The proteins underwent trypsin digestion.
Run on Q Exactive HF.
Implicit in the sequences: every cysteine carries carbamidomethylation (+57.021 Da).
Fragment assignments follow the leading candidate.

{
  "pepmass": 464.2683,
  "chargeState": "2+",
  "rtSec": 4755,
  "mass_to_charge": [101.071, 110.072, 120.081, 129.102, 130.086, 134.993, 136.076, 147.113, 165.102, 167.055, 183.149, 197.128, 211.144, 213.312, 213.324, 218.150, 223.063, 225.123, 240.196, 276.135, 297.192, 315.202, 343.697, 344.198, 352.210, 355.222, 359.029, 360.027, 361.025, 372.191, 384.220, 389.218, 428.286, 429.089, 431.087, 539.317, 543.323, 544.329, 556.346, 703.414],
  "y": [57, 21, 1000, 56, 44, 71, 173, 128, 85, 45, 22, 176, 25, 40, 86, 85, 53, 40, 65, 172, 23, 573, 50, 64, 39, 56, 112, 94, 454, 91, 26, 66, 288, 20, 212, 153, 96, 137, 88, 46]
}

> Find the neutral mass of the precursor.
(m/z − 1.00728) × 2 = 926.522 Da.

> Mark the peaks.
y1 +K at 147.113, y2 +A at 218.150, y3 +P at 315.202, y4 +L at 428.286, y5 +Q at 556.346, y6 +F at 703.414, y6^2 at 352.210, b2 +[Gln->pyro-Glu]-QL at 225.123, b3 +F at 372.191, y1-18 at 129.102, y1-17 at 130.086, y3-18 at 297.192, y5-17 at 539.317, y6-17^2 at 343.697, a2 at 197.128, a3 at 344.198, LP-28 internal at 183.149, LP internal at 211.144, FQ internal at 276.135, LFQ internal at 389.218, imm(Q) at 101.071, imm(F) at 120.081

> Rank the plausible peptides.
[Gln->pyro-Glu]-QLFQLPAK
Estimated probability: 99%
Alternatives: n/a

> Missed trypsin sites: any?
No missed sites.